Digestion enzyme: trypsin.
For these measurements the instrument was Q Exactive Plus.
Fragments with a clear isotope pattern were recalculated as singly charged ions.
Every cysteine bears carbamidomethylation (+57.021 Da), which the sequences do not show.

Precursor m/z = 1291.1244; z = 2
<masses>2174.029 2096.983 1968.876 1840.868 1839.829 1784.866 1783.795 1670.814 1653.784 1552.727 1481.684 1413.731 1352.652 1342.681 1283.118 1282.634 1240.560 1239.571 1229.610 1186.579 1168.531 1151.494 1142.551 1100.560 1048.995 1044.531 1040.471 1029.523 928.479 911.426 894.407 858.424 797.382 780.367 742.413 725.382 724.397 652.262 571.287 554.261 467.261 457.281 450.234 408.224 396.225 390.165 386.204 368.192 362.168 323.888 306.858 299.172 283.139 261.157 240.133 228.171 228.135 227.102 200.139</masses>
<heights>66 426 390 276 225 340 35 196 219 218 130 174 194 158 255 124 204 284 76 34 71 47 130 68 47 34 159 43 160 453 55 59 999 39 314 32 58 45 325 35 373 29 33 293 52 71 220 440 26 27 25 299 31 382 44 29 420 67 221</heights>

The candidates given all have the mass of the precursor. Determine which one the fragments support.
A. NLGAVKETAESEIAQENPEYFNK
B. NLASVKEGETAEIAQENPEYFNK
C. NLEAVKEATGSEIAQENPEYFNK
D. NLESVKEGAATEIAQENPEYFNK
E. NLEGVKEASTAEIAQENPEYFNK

NLASVKEGETAEIAQENPEYFNK, candidate B. How many b and y ions match? 18 for A, 29 for B, 18 for C, 20 for D and 22 for E.

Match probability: 99%
Interpreted peaks:
| m/z | ion |
|---|---|
| 200.139 | a2 |
| 227.102 | int(PE) |
| 228.135 | b2 |
| 228.171 | int(VK) |
| 261.157 | y2 |
| 299.172 | b3 |
| 368.192 | b4-H2O |
| 386.204 | b4 |
| 390.165 | int(PEY) |
| 408.224 | y3 |
| 467.261 | b5-H2O |
| 554.261 | y4-NH3 |
| 571.287 | y4 |
| 724.397 | b7-H2O |
| 725.382 | b7-NH3 |
| 742.413 | b7 |
| 780.367 | y6-NH3 |
| 797.382 | y6 |
| 894.407 | y7-NH3 |
| 911.426 | y7 |
| 928.479 | b9 |
| 1029.523 | b10 |
| 1040.471 | y8 |
| 1048.995 | y18²⁺ |
| 1100.560 | b11 |
| 1151.494 | y9-NH3 |
| 1168.531 | y9 |
| 1229.610 | b12 |
| 1239.571 | y10 |
| 1342.681 | b13 |
| 1352.652 | y11 |
| 1413.731 | b14 |
| 1481.684 | y12 |
| 1552.727 | y13 |
| 1653.784 | y14 |
| 1670.814 | b16 |
| 1784.866 | b17 |
| 1839.829 | y16 |
| 1968.876 | y17 |
| 2096.983 | y18 |
| 2174.029 | b20 |